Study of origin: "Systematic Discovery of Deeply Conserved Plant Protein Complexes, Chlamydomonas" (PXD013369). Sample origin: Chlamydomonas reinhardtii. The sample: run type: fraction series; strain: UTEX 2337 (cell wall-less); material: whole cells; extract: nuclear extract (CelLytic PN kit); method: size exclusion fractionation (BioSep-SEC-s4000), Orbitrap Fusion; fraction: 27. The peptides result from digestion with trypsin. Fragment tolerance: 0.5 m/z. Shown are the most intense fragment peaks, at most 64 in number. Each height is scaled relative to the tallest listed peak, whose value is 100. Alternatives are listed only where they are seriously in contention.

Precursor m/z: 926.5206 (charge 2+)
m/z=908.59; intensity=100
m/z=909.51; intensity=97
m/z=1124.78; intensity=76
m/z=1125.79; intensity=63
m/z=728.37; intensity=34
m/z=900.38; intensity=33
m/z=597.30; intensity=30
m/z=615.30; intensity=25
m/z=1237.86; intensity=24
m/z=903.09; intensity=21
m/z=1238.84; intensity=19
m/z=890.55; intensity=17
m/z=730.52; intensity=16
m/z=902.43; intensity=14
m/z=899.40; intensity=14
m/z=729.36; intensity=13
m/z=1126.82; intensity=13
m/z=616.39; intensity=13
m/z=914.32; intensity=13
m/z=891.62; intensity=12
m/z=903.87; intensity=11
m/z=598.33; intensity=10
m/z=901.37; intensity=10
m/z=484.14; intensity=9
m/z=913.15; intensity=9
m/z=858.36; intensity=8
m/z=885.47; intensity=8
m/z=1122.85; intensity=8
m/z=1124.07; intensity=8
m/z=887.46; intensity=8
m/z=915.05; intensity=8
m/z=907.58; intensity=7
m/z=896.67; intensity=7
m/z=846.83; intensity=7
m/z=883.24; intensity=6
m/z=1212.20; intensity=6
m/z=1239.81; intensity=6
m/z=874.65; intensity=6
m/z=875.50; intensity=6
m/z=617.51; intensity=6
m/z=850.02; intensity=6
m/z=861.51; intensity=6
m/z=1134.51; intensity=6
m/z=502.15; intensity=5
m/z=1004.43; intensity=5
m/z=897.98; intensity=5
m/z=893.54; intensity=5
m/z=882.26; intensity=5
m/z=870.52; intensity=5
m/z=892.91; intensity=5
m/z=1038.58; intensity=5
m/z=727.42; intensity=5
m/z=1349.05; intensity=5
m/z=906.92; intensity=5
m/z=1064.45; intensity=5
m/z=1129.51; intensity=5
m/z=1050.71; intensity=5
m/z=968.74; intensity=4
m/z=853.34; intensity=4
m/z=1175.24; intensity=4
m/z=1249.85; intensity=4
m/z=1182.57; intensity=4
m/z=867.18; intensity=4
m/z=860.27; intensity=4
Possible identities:
- [Acetyl]-AADDSLLPIAILIDELK: 0.90
Modified residues: acetylation on the N-terminus
Chemical formula: C84H142N18O28
Precursor mass error: +1.4 ppm
Backbone bonds with an ion: 4 of 16
From protein: Phosphatase PP2A regulatory subunit A/Splicing factor 3B subunit 1-like HEAT repeat domain-containing protein (CHLRE_11g477300v5, A0A2K3D8G0)
Position in protein: 2-18
Protein's organism: Chlamydomonas reinhardtii
Annotated peaks:
| m/z | ion |
|---|---|
| 1124.78 | y10 |
| 1125.79 | y10 iso1 |
| 728.37 | b7 |
| 597.30 | b6-18 |
| 615.30 | b6 |
| 1237.86 | y11 |
| 1238.84 | y11 iso1 |
| 730.52 | y6 |
| 729.36 | b7 iso1 |
| 616.39 | b6 iso1 |
| 598.33 | b6-18 iso1 |
| 484.14 | b5-18 |
| 896.67 | y8-18 |
| 502.15 | b5 |